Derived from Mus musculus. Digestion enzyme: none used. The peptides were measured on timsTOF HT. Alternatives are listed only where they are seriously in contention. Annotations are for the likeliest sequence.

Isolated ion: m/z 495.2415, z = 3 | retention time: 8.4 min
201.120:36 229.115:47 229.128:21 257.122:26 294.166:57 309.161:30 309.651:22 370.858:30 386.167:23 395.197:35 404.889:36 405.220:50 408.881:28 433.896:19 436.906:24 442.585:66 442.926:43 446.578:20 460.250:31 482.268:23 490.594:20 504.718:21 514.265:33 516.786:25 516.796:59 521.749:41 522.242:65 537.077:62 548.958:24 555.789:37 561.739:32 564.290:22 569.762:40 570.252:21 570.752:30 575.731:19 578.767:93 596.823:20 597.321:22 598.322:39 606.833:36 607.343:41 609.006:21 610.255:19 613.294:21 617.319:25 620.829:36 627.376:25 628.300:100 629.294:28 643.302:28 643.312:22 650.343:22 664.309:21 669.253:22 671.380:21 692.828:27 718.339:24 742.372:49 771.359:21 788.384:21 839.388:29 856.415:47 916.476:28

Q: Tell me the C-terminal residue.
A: Histidine, symbol H.

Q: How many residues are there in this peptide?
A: Its length is 13 residues.

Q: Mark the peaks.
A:
ion	m/z
y2 +TH	257.122
y3 +E	386.167
y4 +K	514.265
y5 +E	643.302
y6 +V	742.372
y7 +N	856.415
y9 2+ +GE	521.749
y10 2+ +N	578.767
y12 2+ +EV	692.828
b2 +VE	229.115
b6	628.300
y7-NH3	839.388
y10-H2O 2+	569.762
y10-NH3 2+	570.252
a2	201.120

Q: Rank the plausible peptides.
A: VEVNGENVEKETH - firm

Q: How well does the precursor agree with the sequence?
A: The calculated m/z is 495.2390, so the error is +5.1 ppm.